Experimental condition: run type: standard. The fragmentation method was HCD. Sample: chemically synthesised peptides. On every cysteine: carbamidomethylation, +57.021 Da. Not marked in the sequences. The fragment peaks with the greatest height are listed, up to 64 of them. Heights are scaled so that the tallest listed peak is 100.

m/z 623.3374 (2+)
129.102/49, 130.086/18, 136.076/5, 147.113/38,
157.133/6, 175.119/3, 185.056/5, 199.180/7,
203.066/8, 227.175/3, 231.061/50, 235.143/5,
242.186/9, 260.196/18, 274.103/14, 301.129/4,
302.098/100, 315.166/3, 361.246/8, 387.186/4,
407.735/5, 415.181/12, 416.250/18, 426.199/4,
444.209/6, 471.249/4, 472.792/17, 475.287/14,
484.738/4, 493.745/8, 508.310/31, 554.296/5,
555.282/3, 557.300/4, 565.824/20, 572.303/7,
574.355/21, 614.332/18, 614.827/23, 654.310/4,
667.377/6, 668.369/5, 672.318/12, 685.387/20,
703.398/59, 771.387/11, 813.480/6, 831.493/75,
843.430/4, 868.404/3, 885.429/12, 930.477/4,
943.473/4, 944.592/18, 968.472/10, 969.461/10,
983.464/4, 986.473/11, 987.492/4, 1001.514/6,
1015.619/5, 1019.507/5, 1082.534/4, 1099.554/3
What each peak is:
129.102  y1-H2O
130.086  y1-NH3
147.113  y1
203.066  a2
231.061  b2
242.186  y2-H2O
260.196  y2
274.103  a3
302.098  b3
315.166  int(VNT)
361.246  y3
387.186  a4
407.735  y7-NH3^2
415.181  b4
416.250  y7^2
444.209  int(EVNT)
472.792  y8^2
475.287  y4
484.738  b9-H2O^2
493.745  b9^2
508.310  y9^2
565.824  y10^2
574.355  y5
614.332  precursor-H2O^2
614.827  precursor-NH3^2
654.310  b6-H2O
672.318  b6
685.387  y6-H2O
703.398  y6
771.387  b7
813.480  y7-H2O
831.493  y7
868.404  b8-NH3
885.429  b8
968.472  b9-H2O
986.473  b9
1015.619  y9
1082.534  b10-NH3
1099.554  b10
Best hit: DDALKEVNTLK, probability 99%
Monoisotopic mass: 1244.6612 Da | Mass error: -0.8 ppm | Explained intensity: 85% | Bond coverage: 10 of 10 | Measured neutral mass: 1244.660 Da | Stretches of unproven order: none